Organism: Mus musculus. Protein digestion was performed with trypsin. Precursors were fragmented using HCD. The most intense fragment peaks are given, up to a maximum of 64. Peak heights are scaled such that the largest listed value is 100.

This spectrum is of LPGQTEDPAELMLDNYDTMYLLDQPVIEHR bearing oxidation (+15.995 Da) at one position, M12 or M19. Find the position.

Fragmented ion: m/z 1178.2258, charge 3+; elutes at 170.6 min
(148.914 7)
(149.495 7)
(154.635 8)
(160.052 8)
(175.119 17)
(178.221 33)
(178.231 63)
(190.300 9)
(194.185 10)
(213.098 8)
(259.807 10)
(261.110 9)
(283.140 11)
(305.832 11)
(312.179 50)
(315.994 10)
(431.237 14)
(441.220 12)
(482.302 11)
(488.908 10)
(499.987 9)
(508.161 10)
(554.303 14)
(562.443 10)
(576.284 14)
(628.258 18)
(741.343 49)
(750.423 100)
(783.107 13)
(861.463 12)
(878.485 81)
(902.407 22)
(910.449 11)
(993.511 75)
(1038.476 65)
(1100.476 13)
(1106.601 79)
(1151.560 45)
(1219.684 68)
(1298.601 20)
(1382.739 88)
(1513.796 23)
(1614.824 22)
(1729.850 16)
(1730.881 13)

Take b12+ at 1298.601, y12+ at 1513.796 and y13+ at 1614.824: this evidence fits M12 and not M19. Modified at M12: LPGQTEDPAELM(ox)LDNYDTMYLLDQPVIEHR.

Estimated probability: 0.98
Peak identities:
y1+: 175.119
internal PGQ: 283.140
y2+: 312.179
y7-NH3++: 431.237
y3+: 441.220
y4+: 554.303
internal PGQTED: 628.258
b7+: 741.343
y6+: 750.423
y7-NH3+: 861.463
y7+: 878.485
y8+: 993.511
b10+: 1038.476
y9+: 1106.601
b11+: 1151.560
y10+: 1219.684
b12+: 1298.601
y11+: 1382.739
y12+: 1513.796
y13+: 1614.824
y14+: 1729.850